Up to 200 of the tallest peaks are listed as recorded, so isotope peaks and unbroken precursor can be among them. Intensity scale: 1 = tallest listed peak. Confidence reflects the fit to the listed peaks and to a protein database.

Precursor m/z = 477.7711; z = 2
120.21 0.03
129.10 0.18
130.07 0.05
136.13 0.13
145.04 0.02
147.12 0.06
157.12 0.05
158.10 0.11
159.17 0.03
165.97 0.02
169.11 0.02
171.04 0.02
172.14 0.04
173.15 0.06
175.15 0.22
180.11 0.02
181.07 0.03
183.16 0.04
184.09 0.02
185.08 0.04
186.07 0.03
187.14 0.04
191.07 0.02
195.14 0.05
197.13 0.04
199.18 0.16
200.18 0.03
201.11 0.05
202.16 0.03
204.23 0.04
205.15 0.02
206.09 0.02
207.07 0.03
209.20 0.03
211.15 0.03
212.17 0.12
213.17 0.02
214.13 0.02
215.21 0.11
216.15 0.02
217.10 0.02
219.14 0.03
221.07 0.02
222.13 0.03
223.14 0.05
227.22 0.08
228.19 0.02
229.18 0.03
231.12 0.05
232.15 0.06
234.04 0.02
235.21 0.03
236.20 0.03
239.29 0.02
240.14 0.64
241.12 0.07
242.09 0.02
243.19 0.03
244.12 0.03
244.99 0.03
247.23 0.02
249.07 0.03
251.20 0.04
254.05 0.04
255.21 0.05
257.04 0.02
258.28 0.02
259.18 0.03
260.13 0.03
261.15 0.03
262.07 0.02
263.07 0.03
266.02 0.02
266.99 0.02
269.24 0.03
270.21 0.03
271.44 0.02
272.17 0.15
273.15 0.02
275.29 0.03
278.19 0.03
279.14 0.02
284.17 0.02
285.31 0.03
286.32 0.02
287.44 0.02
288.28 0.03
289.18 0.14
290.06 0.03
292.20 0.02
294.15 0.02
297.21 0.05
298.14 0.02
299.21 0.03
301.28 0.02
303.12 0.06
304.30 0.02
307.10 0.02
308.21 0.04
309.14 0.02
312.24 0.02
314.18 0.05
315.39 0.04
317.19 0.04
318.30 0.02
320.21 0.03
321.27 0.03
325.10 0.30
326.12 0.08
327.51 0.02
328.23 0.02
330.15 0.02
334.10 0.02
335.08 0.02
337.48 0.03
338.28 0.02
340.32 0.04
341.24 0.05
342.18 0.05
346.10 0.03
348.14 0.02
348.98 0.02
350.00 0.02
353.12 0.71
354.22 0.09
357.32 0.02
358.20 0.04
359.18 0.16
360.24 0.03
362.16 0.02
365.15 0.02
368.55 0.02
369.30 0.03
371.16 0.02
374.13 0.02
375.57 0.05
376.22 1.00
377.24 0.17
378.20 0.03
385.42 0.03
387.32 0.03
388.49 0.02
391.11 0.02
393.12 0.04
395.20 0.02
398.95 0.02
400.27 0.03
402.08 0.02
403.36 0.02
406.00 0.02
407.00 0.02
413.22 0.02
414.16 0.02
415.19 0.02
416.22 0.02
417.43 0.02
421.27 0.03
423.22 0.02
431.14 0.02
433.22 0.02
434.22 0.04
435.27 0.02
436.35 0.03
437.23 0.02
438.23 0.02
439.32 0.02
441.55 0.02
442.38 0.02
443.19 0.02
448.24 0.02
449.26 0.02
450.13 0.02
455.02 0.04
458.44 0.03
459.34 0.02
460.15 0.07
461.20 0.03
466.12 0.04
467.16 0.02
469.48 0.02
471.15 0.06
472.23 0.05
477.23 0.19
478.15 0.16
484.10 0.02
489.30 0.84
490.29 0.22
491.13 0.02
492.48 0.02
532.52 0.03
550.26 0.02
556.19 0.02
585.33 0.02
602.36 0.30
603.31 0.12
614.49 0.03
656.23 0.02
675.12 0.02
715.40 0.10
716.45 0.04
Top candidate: [-17.0265]-QQLLISGGR - high, 99%
PTMs: ammonia loss on the N-terminus | Error: -1.9 ppm | Matched intensity: 50% | Bond coverage: 7 of 8 | Protein: DmX-like protein 2 (Dmxl2, Q8BPN8) | Position in protein: 2908-2916
Marked peaks:
y1: 175.15
y2: 232.15
y3: 289.18
y4: 376.22
y5: 489.30
y6: 602.36
y7: 715.40
b2: 240.14
b3: 353.12
y1-NH3: 158.10
y2-NH3: 215.21
y3-NH3: 272.17
y4-NH3: 359.18
b2-H2O: 222.13
a2: 212.17
a3: 325.10
b3 isotope: 354.22
y4-NH3 isotope: 360.24
y4 isotope: 377.24
y5 isotope: 490.29
y6 isotope: 603.31
y7 isotope: 716.45

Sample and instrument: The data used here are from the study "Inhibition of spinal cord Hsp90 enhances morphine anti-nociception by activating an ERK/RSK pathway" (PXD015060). Sample: Mus musculus. Conditions of this sample: material: spinal cord lysate; extract: SDS-PAGE gel slice, in-gel trypsin digest. What were the spectra measured on? Orbitrap Fusion Lumos. Fragment tolerance: 0.5 m/z.